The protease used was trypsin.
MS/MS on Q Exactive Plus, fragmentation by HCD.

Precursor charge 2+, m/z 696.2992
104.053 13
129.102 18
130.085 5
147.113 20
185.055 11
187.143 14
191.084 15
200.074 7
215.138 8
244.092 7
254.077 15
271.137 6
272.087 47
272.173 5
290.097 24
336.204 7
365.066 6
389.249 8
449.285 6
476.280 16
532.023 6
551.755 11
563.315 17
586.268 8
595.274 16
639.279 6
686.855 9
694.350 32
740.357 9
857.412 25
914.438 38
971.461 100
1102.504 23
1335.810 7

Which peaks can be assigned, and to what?
y1 = 147.11; y2 = 389.25; y3 = 476.28; y4 = 563.32; y5 = 694.35; y6 = 857.41; y7 = 914.44; y8 = 971.46; y9 = 1102.50; y9++ = 551.76; y10++ = 595.27; b3 = 290.10; y1-H2O = 129.10; y1-NH3 = 130.09; y10-H2O++ = 586.27; b2-H2O = 185.06; b3-H2O = 272.09; imm M = 104.05

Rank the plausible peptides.
DSSMGGYMSSK(+114.04)K [99%]

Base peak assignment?
m/z 971.461, ion y8, the last 8 residues (GGYMSSKK), charge 1+.

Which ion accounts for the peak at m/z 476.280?
Ion y3 is the peak at m/z 476.280: the last 3 residues (SKK), charge 1+.

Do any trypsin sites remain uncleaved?
There are none.

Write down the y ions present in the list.
y1, y2, y3, y4, y5, y6, y7, y8, y9 and y10.